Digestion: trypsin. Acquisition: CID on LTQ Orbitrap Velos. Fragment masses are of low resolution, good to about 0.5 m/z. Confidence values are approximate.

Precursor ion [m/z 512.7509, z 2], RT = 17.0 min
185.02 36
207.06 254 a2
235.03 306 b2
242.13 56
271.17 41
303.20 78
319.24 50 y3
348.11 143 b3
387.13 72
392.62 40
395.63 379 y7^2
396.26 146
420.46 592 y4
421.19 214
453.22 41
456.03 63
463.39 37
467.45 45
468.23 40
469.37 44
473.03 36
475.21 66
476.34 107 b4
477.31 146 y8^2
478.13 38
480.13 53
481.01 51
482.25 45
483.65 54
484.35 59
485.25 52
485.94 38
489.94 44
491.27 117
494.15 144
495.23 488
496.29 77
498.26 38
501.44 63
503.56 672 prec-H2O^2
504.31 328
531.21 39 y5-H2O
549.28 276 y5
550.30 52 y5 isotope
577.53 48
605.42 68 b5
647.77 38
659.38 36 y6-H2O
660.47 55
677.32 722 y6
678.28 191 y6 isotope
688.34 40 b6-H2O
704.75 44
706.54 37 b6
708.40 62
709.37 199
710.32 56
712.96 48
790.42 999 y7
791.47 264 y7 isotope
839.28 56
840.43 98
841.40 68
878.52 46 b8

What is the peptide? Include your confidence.
AYIQETGDK, probability 99%

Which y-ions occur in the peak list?
y3, y4, y5, y6, y7 and y8.

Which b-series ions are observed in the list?
b2, b3, b4, b5, b6 and b8.